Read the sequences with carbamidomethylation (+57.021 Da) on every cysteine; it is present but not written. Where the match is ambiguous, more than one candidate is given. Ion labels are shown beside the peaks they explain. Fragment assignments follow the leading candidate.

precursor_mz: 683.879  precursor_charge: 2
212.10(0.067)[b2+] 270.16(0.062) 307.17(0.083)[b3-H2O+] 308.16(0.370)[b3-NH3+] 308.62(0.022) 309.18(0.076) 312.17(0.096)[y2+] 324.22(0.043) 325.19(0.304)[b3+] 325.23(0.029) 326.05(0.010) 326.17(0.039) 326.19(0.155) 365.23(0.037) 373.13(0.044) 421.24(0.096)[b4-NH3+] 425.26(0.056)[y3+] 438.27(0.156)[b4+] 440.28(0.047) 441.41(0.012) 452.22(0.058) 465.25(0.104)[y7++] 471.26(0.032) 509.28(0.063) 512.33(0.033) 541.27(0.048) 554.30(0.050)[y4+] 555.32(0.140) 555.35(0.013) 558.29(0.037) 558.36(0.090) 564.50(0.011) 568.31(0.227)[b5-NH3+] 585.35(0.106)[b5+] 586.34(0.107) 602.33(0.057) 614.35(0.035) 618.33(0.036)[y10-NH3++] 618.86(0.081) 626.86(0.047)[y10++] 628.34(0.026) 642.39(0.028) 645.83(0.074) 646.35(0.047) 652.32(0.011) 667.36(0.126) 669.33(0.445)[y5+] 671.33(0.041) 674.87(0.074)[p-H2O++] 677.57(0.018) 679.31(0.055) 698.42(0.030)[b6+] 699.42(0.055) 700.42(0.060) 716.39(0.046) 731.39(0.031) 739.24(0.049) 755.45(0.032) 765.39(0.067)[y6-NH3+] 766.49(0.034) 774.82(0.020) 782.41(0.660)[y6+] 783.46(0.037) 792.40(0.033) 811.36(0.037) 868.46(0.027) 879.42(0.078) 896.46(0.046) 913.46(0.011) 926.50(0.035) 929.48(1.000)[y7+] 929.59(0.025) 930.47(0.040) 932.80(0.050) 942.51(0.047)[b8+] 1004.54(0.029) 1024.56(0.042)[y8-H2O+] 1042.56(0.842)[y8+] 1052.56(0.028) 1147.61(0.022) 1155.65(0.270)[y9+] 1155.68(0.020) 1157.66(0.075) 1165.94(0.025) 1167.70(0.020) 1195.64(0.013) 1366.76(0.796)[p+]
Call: NPILFIDEIHR
Estimated confidence: 99%
PTMs: none; Theoretical neutral mass: 1365.7405 Da; Share of listed intensity explained: 69%; Bonds covered: 9 of 10; Precursor neutral mass: 1365.743 Da; Order taken from the database: H10-R11

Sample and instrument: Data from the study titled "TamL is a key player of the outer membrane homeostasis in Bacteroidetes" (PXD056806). Sample source (organism): Flavobacterium johnsoniae. Sample details: medium: CYE medium. Digestion protease: trypsin. Which instrument? timsTOF Pro.